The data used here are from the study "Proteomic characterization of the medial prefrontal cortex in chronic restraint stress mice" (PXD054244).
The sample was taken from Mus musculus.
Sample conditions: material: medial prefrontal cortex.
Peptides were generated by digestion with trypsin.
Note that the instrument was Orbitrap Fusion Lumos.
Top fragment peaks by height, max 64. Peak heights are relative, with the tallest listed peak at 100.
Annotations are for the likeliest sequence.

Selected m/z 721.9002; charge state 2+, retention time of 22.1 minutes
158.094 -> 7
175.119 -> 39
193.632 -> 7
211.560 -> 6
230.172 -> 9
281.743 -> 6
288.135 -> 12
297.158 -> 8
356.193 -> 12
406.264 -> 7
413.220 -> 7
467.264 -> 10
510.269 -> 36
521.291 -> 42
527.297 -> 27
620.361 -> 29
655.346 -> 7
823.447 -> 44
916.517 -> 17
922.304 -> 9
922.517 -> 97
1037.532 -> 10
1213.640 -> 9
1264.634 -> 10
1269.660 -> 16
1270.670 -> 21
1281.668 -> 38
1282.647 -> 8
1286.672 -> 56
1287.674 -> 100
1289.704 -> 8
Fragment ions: y1-NH3 at 158.094, y1 at 175.119, int(PAQ) at 297.158, y3-NH3 at 356.193, b1 at 406.264, y4-NH3 at 413.220, y5-NH3 at 510.269, b2 at 521.291, y5 at 527.297, b3 at 620.361, y8 at 823.447, b6 at 916.517, y9 at 922.517, y10 at 1037.532
Sequence: [TMTpro]-TDVPAQPGPTR (99%)
Modified residues: a TMTpro tag on the N-terminus
Monoisotopic mass: 1441.7850 Da
Mass error: +0.6 ppm
Backbone bonds with an ion: 5 of 10
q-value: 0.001
Source protein: Tripartite motif-containing protein 46 (Trim46, Q7TNM2)
Position in protein: 469-479
Taxon: Mus musculus
Observed mass: 1441.786 Da